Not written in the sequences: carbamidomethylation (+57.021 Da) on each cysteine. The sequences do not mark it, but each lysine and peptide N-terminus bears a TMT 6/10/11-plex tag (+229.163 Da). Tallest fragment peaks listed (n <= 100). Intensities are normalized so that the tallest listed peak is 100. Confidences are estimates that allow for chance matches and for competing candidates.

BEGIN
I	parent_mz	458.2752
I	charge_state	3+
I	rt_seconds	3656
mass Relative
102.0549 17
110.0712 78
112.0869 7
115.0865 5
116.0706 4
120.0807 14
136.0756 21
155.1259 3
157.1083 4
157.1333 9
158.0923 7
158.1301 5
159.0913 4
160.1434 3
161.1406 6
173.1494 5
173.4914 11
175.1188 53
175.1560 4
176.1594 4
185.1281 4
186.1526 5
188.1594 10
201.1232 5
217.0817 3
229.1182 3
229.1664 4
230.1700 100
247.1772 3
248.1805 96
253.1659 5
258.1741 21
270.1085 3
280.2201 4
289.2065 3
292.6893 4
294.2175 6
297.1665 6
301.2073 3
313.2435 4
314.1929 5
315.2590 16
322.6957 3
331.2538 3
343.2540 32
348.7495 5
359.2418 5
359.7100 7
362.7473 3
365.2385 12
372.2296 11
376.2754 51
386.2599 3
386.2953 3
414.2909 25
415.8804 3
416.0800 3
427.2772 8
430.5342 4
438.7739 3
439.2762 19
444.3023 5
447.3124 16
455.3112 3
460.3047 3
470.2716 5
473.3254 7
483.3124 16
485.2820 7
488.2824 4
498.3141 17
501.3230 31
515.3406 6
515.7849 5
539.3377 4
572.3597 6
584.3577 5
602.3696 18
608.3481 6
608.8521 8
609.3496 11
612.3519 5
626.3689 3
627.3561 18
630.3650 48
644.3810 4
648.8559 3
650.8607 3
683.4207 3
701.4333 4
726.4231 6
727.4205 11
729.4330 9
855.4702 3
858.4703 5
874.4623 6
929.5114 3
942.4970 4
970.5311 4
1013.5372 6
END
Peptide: LASEVEALRR
Confidence: 99%
PTMs: only the fixed ones
Calculated monoisotopic mass: 1371.8037 Da
Matched intensity: 48%
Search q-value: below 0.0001
Neutral mass: 1371.804 Da
Fragment matches:
175.1188  y1
444.3023  y3
515.3406  y4
258.1741  y4++
644.3810  y5
322.6957  y5++
372.2296  y6++
515.7849  y9++
343.2540  b1
414.2909  b2
501.3230  b3
630.3650  b4
729.4330  b5
858.4703  b6
929.5114  b7
157.1083  y1-H2O
158.0923  y1-NH3
314.1929  y2-NH3
427.2772  y3-NH3
498.3141  y4-NH3
626.3689  y5-H2O
627.3561  y5-NH3
726.4231  y6-NH3
855.4702  y7-NH3
942.4970  y8-NH3
1013.5372  y9-NH3
483.3124  b3-H2O
612.3519  b4-H2O
315.2590  a1
386.2953  a2
473.3254  a3
602.3696  a4
470.2716  int. EALR
102.0549  imm. E
112.0869  imm. R-NH3
230.1700  cleaved tag

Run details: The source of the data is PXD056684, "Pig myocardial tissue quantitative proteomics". The sample was taken from Sus scrofa domesticus. Sample conditions: strain: Large White; material: myocardial tissue. The digesting enzyme was trypsin. Instrument: Orbitrap Fusion (fragmentation by HCD).